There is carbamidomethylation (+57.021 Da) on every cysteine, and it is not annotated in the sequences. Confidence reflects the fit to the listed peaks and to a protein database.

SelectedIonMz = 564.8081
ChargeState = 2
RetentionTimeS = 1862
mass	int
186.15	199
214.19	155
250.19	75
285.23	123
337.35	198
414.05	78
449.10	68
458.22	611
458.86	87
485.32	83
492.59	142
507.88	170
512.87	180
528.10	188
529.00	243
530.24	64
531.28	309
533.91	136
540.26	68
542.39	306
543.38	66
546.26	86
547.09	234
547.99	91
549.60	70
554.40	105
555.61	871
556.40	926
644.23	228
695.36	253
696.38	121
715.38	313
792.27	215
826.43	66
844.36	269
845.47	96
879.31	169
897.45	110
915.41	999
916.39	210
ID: NVAEALGHSPK[+6.0201]
Est. probability: 0.99
Modified residues: a heavy SILAC label on K11
Mass error: -1.2 ppm
Intensity explained: 63%
Bonds covered: 8 of 10
From protein: Interferon regulatory factor 2-binding protein 1 (Irf2bp1, Q8R3Y8)
Position in protein: 428-438
Species: Mus musculus
Residues the ladder does not order: G7-H8, P10-K11
Fragment matches: y9 = 915.41 | parent-H2O^2+ = 555.61 | y9^2+ = 458.22 | y7 = 715.38 | y5 = 531.28 | y8 = 844.36 | y6 = 644.23 | b8 = 792.27 | y9 13C = 916.39 | a2 = 186.15 | y3 = 337.35 | y10^2+ = 507.88 | b9 = 879.31 | b2 = 214.19 | b3 = 285.23 | y9-H2O = 897.45 | y8 13C = 845.47 | b5 = 485.32 | b4 = 414.05 | y2 = 250.19 | y9-H2O^2+ = 449.10 | y8-H2O = 826.43

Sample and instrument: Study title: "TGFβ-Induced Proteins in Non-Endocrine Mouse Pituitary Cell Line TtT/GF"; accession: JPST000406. Organism(s): Mus musculus. The proteins underwent trypsin digestion. The peptides were measured on LTQ Orbitrap. MS2 resolution: low (0.5 m/z tolerance).